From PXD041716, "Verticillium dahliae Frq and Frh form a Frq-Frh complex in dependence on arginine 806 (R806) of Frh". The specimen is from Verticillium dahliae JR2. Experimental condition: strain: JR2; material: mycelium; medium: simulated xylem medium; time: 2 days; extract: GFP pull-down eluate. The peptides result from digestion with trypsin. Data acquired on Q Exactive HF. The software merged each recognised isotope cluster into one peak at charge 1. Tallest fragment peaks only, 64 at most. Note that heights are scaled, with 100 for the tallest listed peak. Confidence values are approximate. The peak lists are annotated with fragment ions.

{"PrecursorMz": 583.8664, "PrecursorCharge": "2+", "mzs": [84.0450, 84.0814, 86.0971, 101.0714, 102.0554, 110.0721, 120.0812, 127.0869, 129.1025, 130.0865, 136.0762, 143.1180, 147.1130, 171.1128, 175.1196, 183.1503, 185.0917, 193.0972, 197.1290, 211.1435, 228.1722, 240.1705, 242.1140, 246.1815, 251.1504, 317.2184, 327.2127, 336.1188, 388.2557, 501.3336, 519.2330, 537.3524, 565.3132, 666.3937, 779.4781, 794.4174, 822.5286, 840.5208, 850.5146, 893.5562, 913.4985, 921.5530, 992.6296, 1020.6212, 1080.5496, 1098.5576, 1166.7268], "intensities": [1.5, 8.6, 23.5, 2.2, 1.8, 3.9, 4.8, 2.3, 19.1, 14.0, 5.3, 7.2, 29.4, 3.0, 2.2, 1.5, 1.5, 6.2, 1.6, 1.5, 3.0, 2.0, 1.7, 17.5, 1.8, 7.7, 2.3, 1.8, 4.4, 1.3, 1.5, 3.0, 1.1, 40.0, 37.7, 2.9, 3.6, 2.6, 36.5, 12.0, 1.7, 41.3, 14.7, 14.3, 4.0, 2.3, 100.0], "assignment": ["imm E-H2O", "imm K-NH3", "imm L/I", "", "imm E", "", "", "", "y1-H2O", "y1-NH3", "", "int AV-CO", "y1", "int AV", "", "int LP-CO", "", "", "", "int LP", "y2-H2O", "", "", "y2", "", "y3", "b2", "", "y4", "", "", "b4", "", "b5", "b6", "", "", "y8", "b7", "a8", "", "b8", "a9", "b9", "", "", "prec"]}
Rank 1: (+57.02)-RLPIEIAAVK
Certainty: more likely than not